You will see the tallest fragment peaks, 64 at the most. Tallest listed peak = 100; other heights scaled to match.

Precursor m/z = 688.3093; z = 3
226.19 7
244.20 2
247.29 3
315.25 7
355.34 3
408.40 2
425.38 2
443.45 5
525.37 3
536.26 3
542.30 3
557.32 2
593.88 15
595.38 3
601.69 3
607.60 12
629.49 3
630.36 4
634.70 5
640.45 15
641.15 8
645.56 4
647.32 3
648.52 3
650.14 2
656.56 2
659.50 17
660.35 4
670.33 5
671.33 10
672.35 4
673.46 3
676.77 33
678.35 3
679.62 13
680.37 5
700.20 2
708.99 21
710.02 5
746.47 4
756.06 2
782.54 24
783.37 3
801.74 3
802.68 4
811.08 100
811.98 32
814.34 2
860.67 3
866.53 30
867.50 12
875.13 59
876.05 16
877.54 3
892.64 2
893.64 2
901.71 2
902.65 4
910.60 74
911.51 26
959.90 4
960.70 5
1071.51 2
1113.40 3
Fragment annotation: [(226.19, "b3-H2O"), (244.20, "b3"), (315.25, "b4"), (536.26, "y10²⁺"), (593.88, "y11²⁺"), (607.60, "y17³⁺"), (640.45, "y18³⁺"), (647.32, "b7"), (659.50, "y12²⁺"), (708.99, "y13²⁺"), (746.47, "b8"), (782.54, "y14²⁺"), (811.08, "y15²⁺"), (875.13, "y16²⁺"), (877.54, "b9"), (910.60, "y17²⁺"), (959.90, "y18²⁺"), (1071.51, "y10")]
Sequences that fit:
  GSVAQGFVMN(+0.98)GENVEDHSGK [98%]
Mods: deamidation on N10
Calculated mass: 2061.9062 Da
Error: -0.1 ppm
Matched intensity: 56%
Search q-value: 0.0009
Order not shown by the fragments: G1-S2, G11-K20

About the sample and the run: The study covers Bathymodiolus thermophilus and Bathymodiolus azoricus. Sample conditions: material: gill tissue. Proteolysis was carried out with trypsin. Fragment m/z values are accurate only to about 0.5.